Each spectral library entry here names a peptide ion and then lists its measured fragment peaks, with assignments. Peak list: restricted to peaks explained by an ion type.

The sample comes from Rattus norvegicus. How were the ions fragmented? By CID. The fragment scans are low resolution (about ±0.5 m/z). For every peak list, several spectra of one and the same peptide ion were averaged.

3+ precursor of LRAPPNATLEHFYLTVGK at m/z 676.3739
1093.5 = 7 [y9+]
1064.6 = 5 [b10+ M+1]
1063.6 = 12 [b10+]
964.4 = 11 [y8+]
941.4 = 9 [b17++]
934.5 = 5 [b9+]
912.8 = 9 [b16++]
903.3 = 57 [b16-H2O++]
862.9 = 9 [b15++]
827.5 = 12 [y7+]
821.5 = 5 [b8+]
812.7 = 16 [b14++]
756.2 = 15 [b13++]
654.8 = 10 [y11++]
604.3 = 13 [y10++]
602.8 = 100 [b16-H2O+++]
601.0 = 15 [b11++]
483.1 = 10 [y8++]
P(correct): 0.99

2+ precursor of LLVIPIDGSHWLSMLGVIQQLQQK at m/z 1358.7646
1954.0 = 48 [y17+ M+1]
1953.0 = 58 [y17+]
1946.0 = 18 [b18+ M+1]
1945.1 = 18 [b18+]
1832.9 = 23 [b17+ M+1]
1831.9 = 26 [b17+]
1808.8 = 10 [y15+]
1676.8 = 20 [b15+ M+1]
1675.8 = 28 [b15+]
1672.8 = 17 [y14+ M+1]
1671.8 = 22 [y14+]
1562.7 = 11 [b14+]
1486.7 = 15 [y13+ M+1]
1485.7 = 21 [y13+]
1345.7 = 13 [b12+ M+1]
1344.6 = 27 [b12+]
1286.7 = 11 [y11+ M+1]
1285.6 = 18 [y11+]
1245.8 = 11 [y22++]
1232.6 = 11 [b11+ M+1]
1231.6 = 19 [b11+]
1196.3 = 27 [y21++]
1154.6 = 21 [y10+]
1139.9 = 100 [y20++]
1042.6 = 17 [y9+ M+1]
1041.6 = 36 [y9+]
886.5 = 11 [y7+ M+1]
885.5 = 29 [y7+]
P(correct): 0.99